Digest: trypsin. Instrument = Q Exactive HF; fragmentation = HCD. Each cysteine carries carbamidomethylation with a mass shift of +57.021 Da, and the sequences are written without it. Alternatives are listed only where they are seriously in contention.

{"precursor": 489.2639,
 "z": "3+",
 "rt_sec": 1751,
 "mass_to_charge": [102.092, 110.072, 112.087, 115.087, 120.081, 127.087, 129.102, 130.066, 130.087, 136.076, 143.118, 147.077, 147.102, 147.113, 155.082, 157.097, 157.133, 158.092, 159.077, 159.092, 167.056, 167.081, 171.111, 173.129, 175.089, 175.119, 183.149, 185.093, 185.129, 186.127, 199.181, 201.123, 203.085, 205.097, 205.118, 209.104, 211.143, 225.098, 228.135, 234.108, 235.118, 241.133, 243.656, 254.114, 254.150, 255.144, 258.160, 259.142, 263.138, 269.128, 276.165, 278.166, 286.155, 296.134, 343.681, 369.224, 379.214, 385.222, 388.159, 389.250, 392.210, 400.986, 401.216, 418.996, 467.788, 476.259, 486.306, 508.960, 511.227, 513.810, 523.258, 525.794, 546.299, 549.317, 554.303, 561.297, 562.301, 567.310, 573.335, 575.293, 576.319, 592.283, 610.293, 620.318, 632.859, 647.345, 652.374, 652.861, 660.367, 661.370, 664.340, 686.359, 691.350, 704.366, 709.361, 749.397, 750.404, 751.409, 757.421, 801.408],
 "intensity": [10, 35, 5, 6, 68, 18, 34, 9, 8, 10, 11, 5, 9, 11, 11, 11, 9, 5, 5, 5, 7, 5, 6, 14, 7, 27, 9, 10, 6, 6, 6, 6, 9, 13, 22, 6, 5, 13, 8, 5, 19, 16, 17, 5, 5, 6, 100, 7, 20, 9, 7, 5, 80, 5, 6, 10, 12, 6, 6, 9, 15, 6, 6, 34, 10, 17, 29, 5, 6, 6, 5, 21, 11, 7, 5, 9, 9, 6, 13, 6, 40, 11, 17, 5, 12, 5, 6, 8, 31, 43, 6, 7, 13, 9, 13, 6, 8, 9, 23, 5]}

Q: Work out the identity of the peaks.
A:
* 175.119 = y1
* 276.165 = y2
* 389.250 = y3
* 486.306 = y4
* 243.656 = y4(2+)
* 573.335 = y5
* 660.367 = y6
* 757.421 = y7
* 379.214 = y7(2+)
* 157.097 = b2
* 523.258 = b6
* 610.293 = b7
* 709.361 = b8
* 158.092 = y1-NH3
* 259.142 = y2-NH3
* 278.166 = y5-H2O(2+)
* 567.310 = y11-H2O(2+)
* 592.283 = b7-H2O
* 691.350 = b8-H2O
* 129.102 = a2
* 296.134 = internal SAH
* 110.072 = Imm-H
* 112.087 = Imm-R-NH3

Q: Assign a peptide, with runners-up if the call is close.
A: VGSAHASVPSSPITR
Reliability: 0.99

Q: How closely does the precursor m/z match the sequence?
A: The computed m/z is 489.2634; the error is therefore +0.9 ppm.

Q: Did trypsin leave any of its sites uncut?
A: Zero.

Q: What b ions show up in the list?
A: b2, b6, b7 and b8.